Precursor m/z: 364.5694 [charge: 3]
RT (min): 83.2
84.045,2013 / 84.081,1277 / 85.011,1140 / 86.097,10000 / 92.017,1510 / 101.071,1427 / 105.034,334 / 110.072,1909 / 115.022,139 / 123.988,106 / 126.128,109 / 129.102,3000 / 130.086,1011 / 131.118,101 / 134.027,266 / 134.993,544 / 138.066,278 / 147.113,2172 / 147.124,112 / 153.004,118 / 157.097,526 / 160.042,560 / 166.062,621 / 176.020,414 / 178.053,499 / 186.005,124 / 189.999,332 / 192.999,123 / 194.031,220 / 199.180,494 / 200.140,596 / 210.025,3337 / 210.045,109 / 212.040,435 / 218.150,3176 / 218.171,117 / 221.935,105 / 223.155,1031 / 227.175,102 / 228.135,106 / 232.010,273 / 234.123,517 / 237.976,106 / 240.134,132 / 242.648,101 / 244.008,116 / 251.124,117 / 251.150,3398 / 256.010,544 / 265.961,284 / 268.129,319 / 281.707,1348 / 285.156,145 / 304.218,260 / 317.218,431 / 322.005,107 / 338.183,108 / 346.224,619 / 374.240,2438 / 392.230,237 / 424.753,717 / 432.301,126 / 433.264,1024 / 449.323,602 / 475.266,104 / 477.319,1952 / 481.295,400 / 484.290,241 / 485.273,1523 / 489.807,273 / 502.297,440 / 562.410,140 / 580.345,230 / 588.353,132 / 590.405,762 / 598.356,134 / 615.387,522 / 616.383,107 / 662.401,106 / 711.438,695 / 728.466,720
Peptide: LLHILQGVAK
Probability: 0.99
Modifications: none; Monoisotopic mass: 1090.6863 Da; Mass error: +0.1 ppm; Explained intensity: 72%; Bond coverage: 9 of 9; Measured neutral mass: 1090.686 Da
What each peak is: 84.045: immonium Q-NH3, 84.081: immonium K-NH3, 86.097: immonium L/I, 101.071: immonium Q, 110.072: immonium H, 129.102: y1-H2O, 130.086: y1-NH3, 147.113: y1, 157.097: internal GV, 199.180: a2, 200.140: y2-H2O, 218.150: y2, 223.155: internal LH-CO, 227.175: b2, 228.135: internal GVA, 251.150: internal LH, 285.156: internal QGV, 317.218: y3, 346.224: b3-H2O, 374.240: y4, 424.753: y8-NH3++, 433.264: y8++, 449.323: a4, 477.319: b4, 481.295: y9-NH3++, 485.273: y5-NH3, 489.807: y9++, 502.297: y5, 562.410: a5, 590.405: b5, 598.356: y6-NH3, 615.387: y6, 711.438: y7-NH3, 728.466: y7

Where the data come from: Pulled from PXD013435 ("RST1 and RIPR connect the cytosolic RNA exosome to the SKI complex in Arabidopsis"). Sample species: Arabidopsis thaliana. Conditions of this sample: strain: Col-0; material: flower buds. Digestion: trypsin. Instrument used: Q Exactive.